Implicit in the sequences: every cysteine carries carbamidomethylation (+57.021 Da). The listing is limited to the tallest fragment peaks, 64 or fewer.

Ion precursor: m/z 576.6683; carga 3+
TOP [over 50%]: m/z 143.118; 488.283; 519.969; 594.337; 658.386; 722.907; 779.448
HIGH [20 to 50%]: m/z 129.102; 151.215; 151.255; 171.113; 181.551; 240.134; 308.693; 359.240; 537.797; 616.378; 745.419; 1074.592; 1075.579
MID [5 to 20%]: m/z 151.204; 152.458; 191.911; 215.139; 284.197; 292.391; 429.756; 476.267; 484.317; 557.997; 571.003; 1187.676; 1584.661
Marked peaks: y3 +IAR = 359.240; y4 +E = 488.283; y5 +K = 616.378; y5(2+) = 308.693; y6 +E = 745.419; y7(2+) +I = 429.756; y9 +SE = 1074.592; y9(2+) = 537.797; y10 +I = 1187.676; y10(2+) = 594.337; y11(2+) +K = 658.386; y12(2+) +E = 722.907; y13(2+) +L = 779.448; y13(3+) = 519.969; b2 +GI = 171.113; b3 +L = 284.197; a2 = 143.118; int(ILEK) = 484.317
Match: GILEKISEIEKEIAR
Estimated probability: 99%
Other candidates: none
Modifications: none
Chemical formula: C76H134N20O25
Theoretical neutral mass: 1726.9829 Da
Matched intensity: 71%
Bonds covered: 10 of 14
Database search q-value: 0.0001
Protein match: Developmentally-regulated GTP-binding protein 2 (DRG2, P55039)
Location: 2-16
Species: Homo sapiens
Order not fixed by the main ion series: G1-I2, S7-E8, I13-R15

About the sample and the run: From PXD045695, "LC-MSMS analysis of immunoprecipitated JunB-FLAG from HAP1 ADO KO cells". The sample originates from Homo sapiens. Sample details: strain: HAP1; material: cells; genotype: ADO knockout, transfected with JUNB-FLAG plasmid; health: chronic myelogenous leukemia derived cell line; treatment: non-targeting control siRNA; dose: 25 nM siRNA; medium: IMDM; extract: JUNB-FLAG immunoprecipitation (Flag-Trap), Arg-C digest. Note that the data were acquired on Orbitrap Eclipse with HCD fragmentation.